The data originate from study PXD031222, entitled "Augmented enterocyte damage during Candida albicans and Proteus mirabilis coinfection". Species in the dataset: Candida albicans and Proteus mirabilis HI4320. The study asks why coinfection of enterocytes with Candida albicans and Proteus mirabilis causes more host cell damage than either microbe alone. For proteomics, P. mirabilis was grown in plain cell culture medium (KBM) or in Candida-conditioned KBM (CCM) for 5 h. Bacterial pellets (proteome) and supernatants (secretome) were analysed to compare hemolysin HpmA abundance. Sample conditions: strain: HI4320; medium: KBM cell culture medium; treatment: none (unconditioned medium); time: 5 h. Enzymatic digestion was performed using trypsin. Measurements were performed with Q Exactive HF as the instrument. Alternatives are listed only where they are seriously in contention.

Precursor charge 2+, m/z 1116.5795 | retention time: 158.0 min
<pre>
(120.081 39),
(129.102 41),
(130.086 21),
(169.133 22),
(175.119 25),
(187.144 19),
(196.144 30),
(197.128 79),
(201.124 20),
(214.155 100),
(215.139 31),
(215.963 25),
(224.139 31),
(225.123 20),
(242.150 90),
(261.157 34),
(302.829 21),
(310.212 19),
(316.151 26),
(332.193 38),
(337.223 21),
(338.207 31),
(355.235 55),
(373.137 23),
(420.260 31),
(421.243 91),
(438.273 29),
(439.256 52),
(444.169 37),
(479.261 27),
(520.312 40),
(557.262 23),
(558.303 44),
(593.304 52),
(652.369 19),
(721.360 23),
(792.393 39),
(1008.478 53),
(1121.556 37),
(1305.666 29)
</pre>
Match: QLLTVDEQAIISEAQNFANK
Confidence: confident, 99%
Modified residues: none
Molecular formula: C97H158N26O34
Mass error: +0.5 ppm
Bond coverage: 11 of 19
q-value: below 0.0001
Source protein: Probable amidohydrolase (PMI1259, B4F2U7)
Organism: Proteus mirabilis
Measured neutral mass: 2231.144 Da
Residues the ladder does not order: Q1-L2, T4-Q8, A9-I10, S12-E13, N19-K20
What each peak is: 261.157 is y2 +NK, 332.193 is y3 +A, 479.261 is y4 +F, 593.304 is y5 +N, 721.360 is y6 +Q, 792.393 is y7 +A, 1008.478 is y9 +SE, 1121.556 is y10 +I, 1305.666 is y12 +AI, 242.150 is b2 +QL, 355.235 is b3 +L, 129.102 is y1-H2O, 130.086 is y1-NH3, 224.139 is b2-H2O, 225.123 is b2-NH3, 337.223 is b3-H2O, 338.207 is b3-NH3, 438.273 is b4-H2O, 439.256 is b4-NH3, 652.369 is b6-H2O, 214.155 is a2, 187.144 is internal LT-CO, 197.128 is internal LT-H2O, 201.124 is internal TV, 215.139 is internal LT, 316.151 is internal TVD, 373.137 is internal DEQ, 444.169 is internal DEQA, 120.081 is Imm-F